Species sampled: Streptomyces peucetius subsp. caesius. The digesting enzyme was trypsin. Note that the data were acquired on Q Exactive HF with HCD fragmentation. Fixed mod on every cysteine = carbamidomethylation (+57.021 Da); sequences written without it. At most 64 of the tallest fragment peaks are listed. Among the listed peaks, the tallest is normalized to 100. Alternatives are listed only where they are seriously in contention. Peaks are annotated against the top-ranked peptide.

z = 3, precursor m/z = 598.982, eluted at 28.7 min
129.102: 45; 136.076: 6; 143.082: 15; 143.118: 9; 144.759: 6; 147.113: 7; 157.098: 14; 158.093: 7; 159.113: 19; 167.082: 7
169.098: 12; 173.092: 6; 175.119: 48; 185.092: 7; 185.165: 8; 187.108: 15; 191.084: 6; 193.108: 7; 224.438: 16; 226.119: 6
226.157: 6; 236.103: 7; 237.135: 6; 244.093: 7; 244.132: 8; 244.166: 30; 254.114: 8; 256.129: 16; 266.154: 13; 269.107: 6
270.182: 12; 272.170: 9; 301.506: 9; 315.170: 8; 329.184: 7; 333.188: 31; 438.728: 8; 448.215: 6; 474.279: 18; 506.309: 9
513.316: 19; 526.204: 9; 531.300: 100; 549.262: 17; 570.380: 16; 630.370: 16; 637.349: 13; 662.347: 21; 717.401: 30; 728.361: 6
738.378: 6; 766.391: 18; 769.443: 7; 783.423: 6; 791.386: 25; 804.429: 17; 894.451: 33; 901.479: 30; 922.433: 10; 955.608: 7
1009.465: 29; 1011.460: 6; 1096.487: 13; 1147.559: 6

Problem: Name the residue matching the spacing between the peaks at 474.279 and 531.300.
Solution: Difference 57.021, in line with glycine (G) (residue mass 57.021).

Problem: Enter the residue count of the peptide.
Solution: 18 residues.

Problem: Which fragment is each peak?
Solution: [(129.102, "a2"), (157.098, "b2"), (158.093, "y1-NH3"), (159.113, "int(SV-CO)"), (167.082, "int(PS-H2O)"), (169.098, "int(SV-H2O)"), (175.119, "y1"), (185.092, "int(PS)"), (187.108, "int(SV)"), (226.119, "int(QP)"), (237.135, "int(VH)"), (266.154, "y6(2+)"), (269.107, "int(HM)"), (270.182, "b3"), (438.728, "b8-H2O(2+)"), (474.279, "y5"), (506.309, "b5"), (531.300, "y6"), (630.370, "y7"), (637.349, "b6"), (717.401, "y8"), (766.391, "b7"), (804.429, "y9"), (894.451, "b8"), (901.479, "y10"), (1147.559, "b11-H2O")]

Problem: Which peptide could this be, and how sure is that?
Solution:
1. GVIVHMEQPSSVGGGGKR (confidence 99%)

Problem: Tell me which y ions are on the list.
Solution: y1, y5, y6, y7, y8, y9 and y10.

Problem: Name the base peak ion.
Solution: Assignment for m/z 531.300: y6, i.e. the last 6 residues (GGGGKR), charge 1+.

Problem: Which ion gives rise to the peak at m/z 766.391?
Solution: The ion b7 accounts for m/z 766.391: the first 7 residues (GVIVHME), charge 1+.